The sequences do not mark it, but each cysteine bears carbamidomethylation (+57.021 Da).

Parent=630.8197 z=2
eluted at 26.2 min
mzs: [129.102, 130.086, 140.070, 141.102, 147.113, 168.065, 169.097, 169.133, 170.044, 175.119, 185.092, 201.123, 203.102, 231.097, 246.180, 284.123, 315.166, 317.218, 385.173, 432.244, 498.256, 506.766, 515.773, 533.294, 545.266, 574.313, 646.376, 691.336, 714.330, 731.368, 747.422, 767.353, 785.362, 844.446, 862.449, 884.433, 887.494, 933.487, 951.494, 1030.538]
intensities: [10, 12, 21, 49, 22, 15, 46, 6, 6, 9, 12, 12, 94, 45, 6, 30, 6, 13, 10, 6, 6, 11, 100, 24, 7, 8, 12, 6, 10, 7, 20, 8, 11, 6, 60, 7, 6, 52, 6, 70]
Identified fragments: 515.773: y10++; 203.102: a2; 1030.538: y10; 862.449: y8; 933.487: y9; 141.102: PA-CO internal; 169.097: PA internal; 231.097: b2; 284.123: PAD internal; 533.294: y5; 147.113: y1; 747.422: y7; 317.218: y3; 646.376: y6; 130.086: y1-NH3; 506.766: y10-H2O++; 385.173: PADT internal; 129.102: y1-H2O; 498.256: PADTI internal; 432.244: y4; 246.180: y2; 844.446: y8-H2O
First choice: TEPADTITDAVK 99%
Modified residues: none | Elemental formula: C53H89N13O22 | Taxon: Homo sapiens | Residues whose order the peaks leave open: T1-E2

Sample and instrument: The sample material stems from Homo sapiens. Conditions of this sample: material: urine; clinical group: healthy; extract: protein fraction (ultrafiltration retentate, digested); fraction: fraction 3-5; method: LC-MS/MS, Q Exactive. Fragment ions were generated by HCD.